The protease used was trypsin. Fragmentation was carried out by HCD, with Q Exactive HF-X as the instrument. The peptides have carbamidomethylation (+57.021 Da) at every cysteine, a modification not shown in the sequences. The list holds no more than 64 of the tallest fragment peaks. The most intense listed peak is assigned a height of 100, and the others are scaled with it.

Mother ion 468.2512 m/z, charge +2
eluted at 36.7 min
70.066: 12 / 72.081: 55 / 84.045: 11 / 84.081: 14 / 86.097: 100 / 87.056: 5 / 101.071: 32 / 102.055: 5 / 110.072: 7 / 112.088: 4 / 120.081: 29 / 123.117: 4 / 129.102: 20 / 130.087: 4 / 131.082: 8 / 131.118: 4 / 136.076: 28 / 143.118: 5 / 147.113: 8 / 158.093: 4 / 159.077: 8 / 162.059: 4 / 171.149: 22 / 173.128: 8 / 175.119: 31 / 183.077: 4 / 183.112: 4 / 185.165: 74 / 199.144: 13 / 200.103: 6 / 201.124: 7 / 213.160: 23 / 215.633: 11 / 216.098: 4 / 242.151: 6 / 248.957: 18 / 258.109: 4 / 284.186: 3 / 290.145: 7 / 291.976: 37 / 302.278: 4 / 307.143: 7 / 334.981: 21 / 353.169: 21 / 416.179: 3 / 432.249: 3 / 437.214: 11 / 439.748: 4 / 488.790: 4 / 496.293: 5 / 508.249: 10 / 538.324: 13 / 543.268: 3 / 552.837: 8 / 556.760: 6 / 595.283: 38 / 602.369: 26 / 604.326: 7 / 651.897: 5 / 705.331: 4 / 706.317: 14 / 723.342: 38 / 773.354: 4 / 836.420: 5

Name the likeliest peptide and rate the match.
VLQSAFDR
Reliability: 99%

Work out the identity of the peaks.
[(86.097, "Imm-L/I"), (185.165, "a2"), (72.081, "Imm-V"), (595.283, "y5"), (723.342, "y6"), (101.071, "Imm-Q"), (175.119, "y1"), (120.081, "Imm-F"), (213.160, "b2"), (353.169, "y6-H2O++"), (706.317, "y6-NH3"), (437.214, "y3"), (84.045, "Imm-Q-NH3"), (508.249, "y4"), (159.077, "int(SA)"), (131.082, "int(SA-CO)"), (290.145, "y2"), (242.151, "int(LQ)"), (836.420, "y7"), (705.331, "y6-H2O"), (112.088, "Imm-R-NH3"), (158.093, "y1-NH3"), (216.098, "int(QS)")]

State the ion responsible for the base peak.
The identity of the m/z 86.097 peak is Imm-L/I: the immonium ion of leucine or isoleucine.

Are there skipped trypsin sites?
The peptide contains none.

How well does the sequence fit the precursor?
m/z calculated: 468.2509. Resulting error: +0.7 ppm.

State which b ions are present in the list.
b2.